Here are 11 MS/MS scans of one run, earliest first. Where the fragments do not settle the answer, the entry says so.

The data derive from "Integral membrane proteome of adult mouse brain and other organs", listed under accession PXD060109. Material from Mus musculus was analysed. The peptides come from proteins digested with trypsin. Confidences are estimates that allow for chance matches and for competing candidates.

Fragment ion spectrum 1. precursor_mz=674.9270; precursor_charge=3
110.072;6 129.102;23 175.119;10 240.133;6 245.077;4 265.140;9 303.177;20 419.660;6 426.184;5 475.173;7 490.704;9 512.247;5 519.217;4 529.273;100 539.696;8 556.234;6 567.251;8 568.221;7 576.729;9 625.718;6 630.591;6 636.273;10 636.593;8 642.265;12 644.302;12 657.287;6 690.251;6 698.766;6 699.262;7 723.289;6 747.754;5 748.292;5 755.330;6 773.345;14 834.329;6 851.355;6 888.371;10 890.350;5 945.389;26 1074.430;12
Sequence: KEGDHS[+79.9663]SQEGDEDPEQR (prob. 70%); alternatively KEGDHSS[+79.9663]QEGDEDPEQR (prob. 25%)
Same sequence; the site is what is uncertain.
Peak labels, taking the likeliest candidate:
529.273 → y4
945.389 → y8
303.177 → y2
773.345 → y6
644.302 → y5
642.265 → parent-H3PO4 3+
1074.430 → y9
888.371 → y7
175.119 → y1
636.273 → b6-H3PO4
490.704 → b9-H3PO4 2+
265.140 → y4 2+
576.729 → b11-H3PO4 2+
567.251 → b5
539.696 → b9 2+
699.262 → b13-H3PO4 2+ iso1
475.173 → b8 2+
625.718 → b11 2+
755.330 → y6-H2O
851.355 → b8-H3PO4
110.072 → immonium H
240.133 → b2-H2O
698.766 → b13-H3PO4 2+
834.329 → y15-H3PO4 2+
426.184 → b8-H3PO4 2+
512.247 → y4-NH3
747.754 → b13 2+
245.077 → int DE
519.217 → b10-H3PO4 2+

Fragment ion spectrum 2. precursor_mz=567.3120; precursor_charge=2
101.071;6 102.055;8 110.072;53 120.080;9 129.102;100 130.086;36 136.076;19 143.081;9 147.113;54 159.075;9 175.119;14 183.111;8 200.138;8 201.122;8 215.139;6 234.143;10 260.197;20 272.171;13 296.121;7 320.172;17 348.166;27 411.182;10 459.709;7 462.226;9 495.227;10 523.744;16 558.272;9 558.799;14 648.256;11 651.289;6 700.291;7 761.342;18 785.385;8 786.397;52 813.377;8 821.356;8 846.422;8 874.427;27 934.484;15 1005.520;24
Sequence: KAC[+57.0215]NC[+71.0371]LLLK (prob. 75%)
Peak labels:
129.102 → y1-H2O
147.113 → y1
130.086 → y1-NH3
874.427 → b7
1005.520 → y8
260.197 → y2
761.342 → b6
934.484 → y7
558.799 → parent-NH3 2+
648.256 → b5
200.138 → b2
183.111 → b2-NH3

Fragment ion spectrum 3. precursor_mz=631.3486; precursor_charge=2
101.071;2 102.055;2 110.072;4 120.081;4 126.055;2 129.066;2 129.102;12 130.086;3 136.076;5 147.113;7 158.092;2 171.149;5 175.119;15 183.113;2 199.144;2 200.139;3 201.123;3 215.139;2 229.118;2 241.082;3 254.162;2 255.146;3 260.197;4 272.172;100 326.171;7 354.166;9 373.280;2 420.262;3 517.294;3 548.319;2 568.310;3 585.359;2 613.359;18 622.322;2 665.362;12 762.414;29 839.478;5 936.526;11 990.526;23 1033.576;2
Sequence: [+27.9949]-SLPPPKLNDPR (prob. 80%); alternatively S[+27.9949]LPPPKLNDPR (prob. 10%)
Same sequence; the site is what is uncertain.
Peak labels, taking the likeliest candidate:
272.172 → y2
990.526 → b9
175.119 → y1
665.362 → int PPKLND
936.526 → y8
326.171 → b3
839.478 → y7
517.294 → y9 2+
255.146 → y2-NH3
201.123 → a2
568.310 → int PKLND
420.262 → int PPPK
1033.576 → y9
254.162 → y2-H2O
229.118 → b2
158.092 → y1-NH3

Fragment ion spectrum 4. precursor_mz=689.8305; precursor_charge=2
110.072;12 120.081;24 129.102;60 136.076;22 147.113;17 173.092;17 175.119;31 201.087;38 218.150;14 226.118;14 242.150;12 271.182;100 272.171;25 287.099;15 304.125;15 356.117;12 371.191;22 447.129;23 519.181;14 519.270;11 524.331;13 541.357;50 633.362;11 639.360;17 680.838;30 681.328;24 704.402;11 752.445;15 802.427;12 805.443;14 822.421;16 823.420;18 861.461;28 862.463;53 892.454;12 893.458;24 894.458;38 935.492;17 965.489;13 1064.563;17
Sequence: [+27.9949]-SGNC[+57.0215]YLDIRPR (prob. 80%); alternatively S[+27.9949]GNC[+57.0215]YLDIRPR (prob. 5%)
Same sequence; the site is what is uncertain.
Peak labels, taking the likeliest candidate:
541.357 → y4
175.119 → y1
272.171 → y2
447.129 → b4
136.076 → immonium Y
639.360 → y5-NH3
752.445 → y6-NH3
287.099 → b3
524.331 → y4-NH3

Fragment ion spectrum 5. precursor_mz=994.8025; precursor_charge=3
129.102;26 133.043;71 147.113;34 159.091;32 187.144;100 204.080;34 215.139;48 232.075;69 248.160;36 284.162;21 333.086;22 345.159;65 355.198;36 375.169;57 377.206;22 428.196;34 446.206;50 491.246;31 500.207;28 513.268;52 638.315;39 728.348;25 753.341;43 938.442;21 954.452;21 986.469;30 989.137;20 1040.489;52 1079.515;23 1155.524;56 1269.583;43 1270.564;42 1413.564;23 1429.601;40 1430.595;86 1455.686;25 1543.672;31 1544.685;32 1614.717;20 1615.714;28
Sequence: VASEQSSHATC[+71.0371]TVGVWIDAGSRYETEK (prob. 30%)
Peak labels:
1155.524 → y10
1040.489 → y9
147.113 → y1
159.091 → immonium W
129.102 → y1-H2O
1079.515 → b21 2+
377.206 → y3
989.137 → parent-NH3 3+

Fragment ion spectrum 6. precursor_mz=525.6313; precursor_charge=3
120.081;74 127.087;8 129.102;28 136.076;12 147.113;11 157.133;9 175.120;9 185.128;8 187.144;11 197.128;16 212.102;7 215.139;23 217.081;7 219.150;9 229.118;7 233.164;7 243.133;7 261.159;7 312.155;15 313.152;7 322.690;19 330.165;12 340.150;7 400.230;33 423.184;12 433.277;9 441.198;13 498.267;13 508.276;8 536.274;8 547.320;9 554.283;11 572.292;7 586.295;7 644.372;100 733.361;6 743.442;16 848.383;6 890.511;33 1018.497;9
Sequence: LTLDT[+27.9949]IFVPNTGKK (prob. 40%); alternatively [+27.9949]-LTLDTIFVPNTGKK (prob. 35%)
Same sequence; the site is what is uncertain.
Peak labels, taking the likeliest candidate:
644.372 → y6
120.081 → immonium F
890.511 → y8
129.102 → y1-H2O
215.139 → b2
322.690 → y6 2+
743.442 → y7
197.128 → b2-H2O
312.155 → int TLD-H2O
498.267 → int PNTGK
330.165 → int TLD
147.113 → y1
187.144 → a2
554.283 → b5-H2O
433.277 → y4
547.320 → y5
572.292 → b5
243.133 → int T[+27.9949]I
313.152 → int PNT
261.159 → int IF
233.164 → int IF-CO
229.118 → int LD
212.102 → int PN

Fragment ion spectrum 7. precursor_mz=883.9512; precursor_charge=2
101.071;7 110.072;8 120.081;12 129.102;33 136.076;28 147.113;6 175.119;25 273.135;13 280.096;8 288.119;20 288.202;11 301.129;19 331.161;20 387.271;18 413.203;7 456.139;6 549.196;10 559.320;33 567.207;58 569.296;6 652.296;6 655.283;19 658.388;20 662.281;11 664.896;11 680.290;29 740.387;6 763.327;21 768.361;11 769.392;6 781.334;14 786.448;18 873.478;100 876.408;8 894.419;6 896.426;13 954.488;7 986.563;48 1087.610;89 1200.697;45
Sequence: TGEC[+47.9847]KITLSQVGDVLR (prob. 90%)
Calculated mass: 1765.8880 Da; Bonds covered: 12 of 15; Stretches of unproven order: T1-E3, G12-D13
Peak labels:
873.478 → y8
1087.610 → y10
567.207 → b5
986.563 → y9
1200.697 → y11
559.320 → y5
680.290 → b6
175.119 → y1
763.327 → b7-H2O
288.119 → b3
658.388 → y6
387.271 → y3
786.448 → y7
781.334 → b7
288.202 → y2
662.281 → b6-H2O
664.896 → y12 2+
549.196 → b5-H2O
876.408 → b8-H2O
280.096 → int C[+47.9847]K
101.071 → immonium Q
652.296 → a6
894.419 → b8
740.387 → y13 2+

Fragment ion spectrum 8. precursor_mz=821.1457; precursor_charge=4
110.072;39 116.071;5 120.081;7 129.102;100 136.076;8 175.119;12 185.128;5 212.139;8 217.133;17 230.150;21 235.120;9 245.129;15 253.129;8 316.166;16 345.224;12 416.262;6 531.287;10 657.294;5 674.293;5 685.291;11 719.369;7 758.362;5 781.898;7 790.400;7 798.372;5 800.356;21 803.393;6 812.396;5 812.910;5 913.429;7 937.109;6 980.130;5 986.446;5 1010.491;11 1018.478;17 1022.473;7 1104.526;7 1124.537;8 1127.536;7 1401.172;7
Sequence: TKPFAWGDGN[+0.9840]HTLFHNPHVNPLPTGYEHP (prob. 45%); alternatively TKPFAWGDGNHTLFHN[+0.9840]PHVNPLPTGYEHP (prob. 25%)
Same sequence; the site is what is uncertain.
Peak labels, taking the likeliest candidate:
110.072 → immonium H
800.356 → y7
230.150 → b2
316.166 → int PFA
1010.491 → y9
685.291 → y6-H2O
235.120 → y2-H2O
212.139 → b2-H2O
136.076 → immonium Y
1124.537 → y10
253.129 → y2
120.081 → immonium F
1127.536 → b20-H2O 2+
657.294 → b12 2+
674.293 → int PFAWGD
116.071 → y1

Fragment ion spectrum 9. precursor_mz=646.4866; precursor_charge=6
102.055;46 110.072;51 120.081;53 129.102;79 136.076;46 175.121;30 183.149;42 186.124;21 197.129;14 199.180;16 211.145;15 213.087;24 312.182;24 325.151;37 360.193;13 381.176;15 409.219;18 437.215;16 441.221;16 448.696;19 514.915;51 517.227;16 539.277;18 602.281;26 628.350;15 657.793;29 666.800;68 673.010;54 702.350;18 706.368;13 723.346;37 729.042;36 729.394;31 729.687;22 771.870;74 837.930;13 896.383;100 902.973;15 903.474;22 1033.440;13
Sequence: [+27.9949]-EGKPVYISLPHFLHASPDVSEPIEGLHPNEDEHR (prob. 30%); alternatively EGK[+27.9949]PVYISLPHFLHASPDVSEPIEGLHPNEDEHR (prob. 10%)
Same sequence; the site is what is uncertain.
Peak labels, taking the likeliest candidate:
896.383 → y7
771.870 → y13 2+
666.800 → y11 2+
673.010 → b18 3+
120.081 → immonium F
514.915 → y13 3+
110.072 → immonium H
102.055 → immonium E
136.076 → immonium Y
183.149 → int LP-CO
325.151 → b3-H2O
723.346 → y12 2+
175.121 → y1
657.793 → y11-H2O 2+
602.281 → y10 2+
312.182 → y2
213.087 → int PD
903.474 → b16 2+ iso1
186.124 → int GK
448.696 → y7 2+
702.350 → b6
539.277 → b5
409.219 → int LHAS
437.215 → int EGLH
441.221 → y3
517.227 → y8 2+
902.973 → b16 2+
211.145 → int LP
197.129 → int PV
360.193 → int PVY
1033.440 → y8

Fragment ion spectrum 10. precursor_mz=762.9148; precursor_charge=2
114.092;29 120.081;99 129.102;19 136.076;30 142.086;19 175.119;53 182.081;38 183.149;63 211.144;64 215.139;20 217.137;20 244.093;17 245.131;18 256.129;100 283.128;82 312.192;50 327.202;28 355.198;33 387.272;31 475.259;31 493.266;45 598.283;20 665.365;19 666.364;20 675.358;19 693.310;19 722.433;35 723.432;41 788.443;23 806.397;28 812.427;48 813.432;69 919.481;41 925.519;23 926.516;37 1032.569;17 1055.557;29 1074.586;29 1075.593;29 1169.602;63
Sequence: MLLMM[+15.9949]GLLLPLTY (prob. 50%); alternatively MLLM[+15.9949]MGLLLPLTY (prob. 50%)
Same sequence; the site is what is uncertain.
Peak labels, taking the likeliest candidate:
283.128 → y2
312.192 → int PLT
493.266 → y4
919.481 → b8
182.081 → y1
475.259 → y4-H2O
136.076 → immonium Y
806.397 → b7
217.137 → a2
693.310 → b6
245.131 → b2
1032.569 → b9

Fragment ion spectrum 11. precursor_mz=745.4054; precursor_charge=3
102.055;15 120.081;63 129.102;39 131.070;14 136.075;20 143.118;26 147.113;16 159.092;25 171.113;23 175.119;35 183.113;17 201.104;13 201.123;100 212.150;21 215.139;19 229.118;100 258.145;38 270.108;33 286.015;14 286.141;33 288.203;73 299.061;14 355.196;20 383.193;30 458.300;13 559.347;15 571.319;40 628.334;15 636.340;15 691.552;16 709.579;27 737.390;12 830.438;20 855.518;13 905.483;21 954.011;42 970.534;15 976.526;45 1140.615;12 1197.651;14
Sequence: DIVPGDIVEVAVGDK[+57.0215]VPADIR (prob. 20%); alternatively DIVPGDIVEVAVGDK[+57.0215]VPADLR (prob. 20%)
The I/L forms fit the peaks equally well.
Peak labels, taking the likeliest candidate:
201.123 → a2
229.118 → b2
288.203 → y2
954.011 → y18 2+
571.319 → y5
175.119 → y1
286.141 → int GDI
270.108 → int PGD
383.193 → int PGDI
905.483 → y17 2+
636.340 → y18 3+
970.534 → y8
102.055 → immonium E
1197.651 → y11